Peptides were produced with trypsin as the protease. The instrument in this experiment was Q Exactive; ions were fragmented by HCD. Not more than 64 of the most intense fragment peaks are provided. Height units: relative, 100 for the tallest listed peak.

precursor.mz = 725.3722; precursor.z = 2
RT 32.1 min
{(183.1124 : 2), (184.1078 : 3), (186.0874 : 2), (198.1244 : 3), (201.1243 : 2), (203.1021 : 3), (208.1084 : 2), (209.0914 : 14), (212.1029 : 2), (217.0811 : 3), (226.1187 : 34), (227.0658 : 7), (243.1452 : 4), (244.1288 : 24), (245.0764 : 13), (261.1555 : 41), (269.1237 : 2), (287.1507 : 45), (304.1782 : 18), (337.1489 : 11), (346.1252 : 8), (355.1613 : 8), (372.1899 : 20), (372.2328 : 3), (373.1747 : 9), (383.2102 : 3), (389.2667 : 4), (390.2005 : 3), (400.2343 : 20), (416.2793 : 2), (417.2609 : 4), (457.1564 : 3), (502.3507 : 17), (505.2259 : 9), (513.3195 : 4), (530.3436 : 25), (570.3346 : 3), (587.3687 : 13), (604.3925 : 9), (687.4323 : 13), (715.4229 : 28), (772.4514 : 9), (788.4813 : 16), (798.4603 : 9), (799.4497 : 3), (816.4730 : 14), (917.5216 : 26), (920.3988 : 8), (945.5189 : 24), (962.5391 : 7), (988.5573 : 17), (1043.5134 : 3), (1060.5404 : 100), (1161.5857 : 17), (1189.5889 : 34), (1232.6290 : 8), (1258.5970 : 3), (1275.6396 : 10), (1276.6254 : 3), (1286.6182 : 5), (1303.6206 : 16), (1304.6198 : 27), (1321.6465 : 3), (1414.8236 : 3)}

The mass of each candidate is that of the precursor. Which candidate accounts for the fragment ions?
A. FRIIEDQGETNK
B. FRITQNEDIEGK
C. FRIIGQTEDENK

Candidate C, FRIIGQTEDENK.

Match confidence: confident, 99%
Annotated peaks:
  186.0874 internal-GQ
  217.0811 internal-ED-CO
  227.0658 internal-ED-H2O
  243.1452 y2-H2O
  244.1288 y2-NH3
  245.0764 internal-ED
  261.1555 y2
  287.1507 b2-NH3
  304.1782 b2
  346.1252 internal-TED
  372.1899 y3-H2O
  373.1747 y3-NH3
  389.2667 a3
  390.2005 y3
  400.2343 b3-NH3
  417.2609 b3
  502.3507 a4
  505.2259 y4
  513.3195 b4-NH3
  530.3436 b4
  570.3346 b5-NH3
  587.3687 b5
  687.4323 a6
  715.4229 b6
  788.4813 a7
  798.4603 b7-H2O
  799.4497 b7-NH3
  816.4730 b7
  917.5216 a8
  920.3988 y8
  945.5189 b8
  1043.5134 b9-NH3
  1060.5404 b9
  1161.5857 a10
  1189.5889 b10
  1275.6396 a11
  1286.6182 b11-NH3
  1303.6206 b11